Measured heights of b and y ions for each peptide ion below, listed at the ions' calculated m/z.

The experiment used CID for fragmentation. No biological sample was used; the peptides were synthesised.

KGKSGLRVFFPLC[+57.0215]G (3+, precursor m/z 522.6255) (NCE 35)
(186.12,1) <b2>
(201.13,1) <b4++>
(236.07,9) <y2>
(286.18,1) <b6++>
(314.22,1) <b3>
(349.15,1) <y3>
(364.23,1) <b7++>
(401.25,1) <b4>
(413.77,1) <b8++>
(446.21,3) <y4>
(458.27,1) <b5>
(487.30,2) <b9++>
(498.26,63) <y8++>
(560.83,8) <b10++>
(571.36,1) <b6>
(583.31,1) <y10++>
(593.28,1) <y5>
(609.36,1) <b11++>
(665.90,100) <b12++>
(690.88,1) <y12++>
(719.39,1) <y13++>
(727.46,1) <b7>
(740.34,1) <y6>
(745.92,2) <b13++>
(826.53,1) <b8>
(839.41,1) <y7>
(973.59,1) <b9>
(995.51,1) <y8>

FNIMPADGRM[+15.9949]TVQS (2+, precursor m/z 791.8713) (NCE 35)
(234.11,1) <y2>
(262.12,14) <b2>
(333.18,1) <y3>
(375.20,21) <b3>
(434.22,1) <y4>
(455.21,1) <y8++>
(501.74,1) <b9++>
(506.24,12) <b4>
(539.25,10) <y10++>
(575.26,1) <b10++>
(581.26,1) <y5>
(603.30,1) <b5>
(604.77,6) <y11++>
(625.79,1) <b11++>
(661.32,6) <y12++>
(674.33,8) <b6>
(675.32,4) <b12++>
(718.34,1) <y13++>
(737.36,1) <y6>
(739.35,34) <b13++>
(794.38,1) <y7>
(846.38,1) <b8>
(909.41,3) <y8>
(980.45,2) <y9>
(1002.48,1) <b9>
(1077.50,100) <y10>
(1149.52,1) <b10>
(1208.54,13) <y11>
(1250.57,2) <b11>
(1321.62,2) <y12>
(1349.63,20) <b12>
(1435.67,1) <y13>

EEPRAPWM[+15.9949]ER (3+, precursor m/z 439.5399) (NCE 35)
(175.12,4) <y1>
(226.10,3) <y3++>
(259.09,2) <b2>
(292.15,2) <b5++>
(304.16,15) <y2>
(319.14,1) <y4++>
(340.67,1) <b6++>
(356.15,1) <b3>
(367.67,20) <y5++>
(403.19,6) <y6++>
(433.71,23) <b7++>
(451.20,23) <y3>
(481.24,13) <y7++>
(507.23,1) <b8++>
(512.25,1) <b4>
(529.76,100) <y8++>
(583.28,1) <b5>
(594.28,4) <y9++>
(637.28,16) <y4>
(680.34,1) <b6>
(734.33,16) <y5>
(805.37,1) <y6>
(866.42,1) <b7>
(1013.45,1) <b8>